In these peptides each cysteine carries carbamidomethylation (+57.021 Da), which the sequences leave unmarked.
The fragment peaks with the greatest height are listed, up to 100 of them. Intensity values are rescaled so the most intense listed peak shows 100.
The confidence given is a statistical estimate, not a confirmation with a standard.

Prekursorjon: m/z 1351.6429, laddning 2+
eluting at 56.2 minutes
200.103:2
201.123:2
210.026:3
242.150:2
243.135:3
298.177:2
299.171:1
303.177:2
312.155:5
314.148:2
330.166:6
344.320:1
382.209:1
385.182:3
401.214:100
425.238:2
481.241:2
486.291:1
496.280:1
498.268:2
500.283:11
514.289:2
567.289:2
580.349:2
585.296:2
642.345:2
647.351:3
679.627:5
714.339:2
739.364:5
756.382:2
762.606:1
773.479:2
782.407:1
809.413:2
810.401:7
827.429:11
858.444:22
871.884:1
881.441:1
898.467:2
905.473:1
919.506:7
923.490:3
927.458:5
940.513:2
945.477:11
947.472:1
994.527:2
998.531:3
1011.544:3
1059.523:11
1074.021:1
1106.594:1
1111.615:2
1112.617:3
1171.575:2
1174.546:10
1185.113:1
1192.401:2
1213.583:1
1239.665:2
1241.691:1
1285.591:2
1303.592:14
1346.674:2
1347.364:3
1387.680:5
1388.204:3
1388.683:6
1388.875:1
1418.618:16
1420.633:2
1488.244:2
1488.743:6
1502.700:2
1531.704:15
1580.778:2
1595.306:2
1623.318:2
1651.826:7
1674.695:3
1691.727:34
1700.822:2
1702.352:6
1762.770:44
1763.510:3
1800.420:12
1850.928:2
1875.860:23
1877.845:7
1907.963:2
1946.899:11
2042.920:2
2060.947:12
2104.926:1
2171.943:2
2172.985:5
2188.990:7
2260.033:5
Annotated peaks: y3 +PER (401.21) | y4 +V (500.28) | y5 +F (647.35) | y7 +PN (858.44) | y8 +S (945.48) | y9 +N (1059.52) | y10 +D (1174.55) | y11 +E (1303.59) | y12 +D (1418.62) | y13 +L (1531.70) | y14 +C (1691.73) | y15 +A (1762.77) | y16 +L (1875.86) | y17 +A (1946.90) | y18 +N (2060.95) | y19 +Q (2188.99) | y20 +A (2260.03) | b2 +IE (243.14) | b3 +S (330.17) | b5 +LA (514.29) | b6 +Q (642.35) | b7 +N (756.38) | b8 +A (827.43) | b9 +L (940.51) | b10 +A (1011.54) | b11 +C (1171.58) | y8-18 (927.46) | y11-18 (1285.59) | y14-17 (1674.70) | y18-18 (2042.92) | y19-17 (2171.94) | b3-18 (312.16) | b4-18 (425.24) | b5-18 (496.28) | b7-17 (739.36) | b8-18 (809.41) | b8-17 (810.40) | b9-17 (923.49) | b10-17 (994.53) | a5 (486.29) | int AQ (200.10) | int SL (201.12) | int NAL (299.17) | int AQN (314.15) | int AQNA (385.18)
Best candidate: IESLAQNALACLDEDNSPNFVPER (99%)
Modified residues: only the fixed ones
Formula: C114H180N32O42S
Error: +2.2 ppm
Share of listed intensity explained: 74%
Bonds covered: 19 of 23
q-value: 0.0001
Source protein: Valine--tRNA ligase (valS, Q55522)
Observed mass: 2701.271 Da
Residues whose order the peaks leave open: I1-E2, P18-N19, P22-R24

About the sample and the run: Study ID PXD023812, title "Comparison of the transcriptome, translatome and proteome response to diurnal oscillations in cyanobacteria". Sample source (organism): Synechocystis sp. PCC 6803 substr. GT-I. Bead-beating lysis in 8 M urea/TEAB, DTT/CAA reduction-alkylation, Lys-C then trypsin digestion, C18 Sep-Pak cleanup; nanoLC on 50 cm C18 column, 90 min gradient, Q Exactive HF data-dependent Top 8 acquisition. Sample details: strain: PCC 6803 substrain GT-I; material: cells; medium: BG-11; setting: turbidostat photobioreactor, artificial day-night light regime, 7% CO2. Protease used: trypsin. The instrument in this experiment was Q Exactive HF; ions were fragmented by HCD.